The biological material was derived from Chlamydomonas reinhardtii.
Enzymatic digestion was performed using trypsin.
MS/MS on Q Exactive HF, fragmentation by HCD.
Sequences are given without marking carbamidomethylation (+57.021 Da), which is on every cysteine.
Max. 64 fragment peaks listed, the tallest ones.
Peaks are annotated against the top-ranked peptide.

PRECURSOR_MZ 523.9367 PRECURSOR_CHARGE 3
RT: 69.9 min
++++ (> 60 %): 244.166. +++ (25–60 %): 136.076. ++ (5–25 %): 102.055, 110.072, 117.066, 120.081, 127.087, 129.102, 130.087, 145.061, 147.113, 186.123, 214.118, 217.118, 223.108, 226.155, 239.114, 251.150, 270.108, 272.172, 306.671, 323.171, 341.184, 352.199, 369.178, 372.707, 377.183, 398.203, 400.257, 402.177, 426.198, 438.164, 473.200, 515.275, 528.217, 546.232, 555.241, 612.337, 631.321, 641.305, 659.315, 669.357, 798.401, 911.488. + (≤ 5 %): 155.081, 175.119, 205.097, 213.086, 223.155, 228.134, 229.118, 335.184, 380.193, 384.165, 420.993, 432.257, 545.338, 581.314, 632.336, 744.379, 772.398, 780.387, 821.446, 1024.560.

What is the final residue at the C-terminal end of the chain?
K, lysine.

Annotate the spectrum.
imm. E 102.055, imm. H 110.072, a2 117.066, GP-CO internal 127.087, y1-H2O 129.102, y1-NH3 130.087, imm. Y 136.076, b2 145.061, y1 147.113, GP internal 155.081, PD internal 213.086, HL-CO internal 223.155, y2-H2O 226.155, TH internal 239.114, y2 244.166, HL internal 251.150, GPD internal 270.108, y6++ 306.671, y7++ 335.184, THL internal 352.199, PDGV internal 369.178, YTH-H2O internal 384.165, y4 400.257, YTH internal 402.177, b5-H2O 528.217, b5 546.232, y11++ 581.314, y6 612.337, a6 631.321, b6-H2O 641.305, b6 659.315, y7 669.357, b7 772.398, y8-H2O 780.387, y8 798.401, y9 911.488, y10 1024.560

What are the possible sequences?
GSYTHLIEGPDGVPK
ID confidence: near certain, 99%

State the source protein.
Uncharacterized protein (CHLRE_12g485000v5, A8JHR6), residues 25 to 39.